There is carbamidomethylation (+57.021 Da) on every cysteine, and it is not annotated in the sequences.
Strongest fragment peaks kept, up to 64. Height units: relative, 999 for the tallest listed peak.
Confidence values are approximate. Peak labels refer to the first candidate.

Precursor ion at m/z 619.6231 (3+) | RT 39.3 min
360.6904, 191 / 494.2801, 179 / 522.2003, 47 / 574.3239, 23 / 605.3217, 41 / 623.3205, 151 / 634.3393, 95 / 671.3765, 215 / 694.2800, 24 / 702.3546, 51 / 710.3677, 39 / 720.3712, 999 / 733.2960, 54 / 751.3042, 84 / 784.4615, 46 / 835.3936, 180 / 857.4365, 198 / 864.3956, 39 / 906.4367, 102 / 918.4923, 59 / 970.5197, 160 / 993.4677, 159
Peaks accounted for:
y4	494.28
y5 +E	623.32
y6 +P	720.37
y6^2	360.69
y7 +D	835.39
y8 +A	906.44
y9 +S	993.47
b4	522.20
b6 +TA	694.28
b7 +G	751.30
b8 +L	864.40
y6-18	702.35
b7-18	733.30
Best candidate: YGWDTAGLSADPETFAR
ID confidence: confident
Molecular formula: C83H117N21O28
Mass error: +5.3 ppm
Matched intensity: 72%
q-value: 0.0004
Observed mass: 1855.847 Da
Specificity: one end was not made by the enzyme

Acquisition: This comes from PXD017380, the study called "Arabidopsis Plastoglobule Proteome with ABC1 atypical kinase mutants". The sample analysed here came from Arabidopsis thaliana. The sample: strain: Col-0; time: 2.5 weeks growth; medium: soil, 16 hour photoperiod. Protease used: trypsin. Measured on Q Exactive.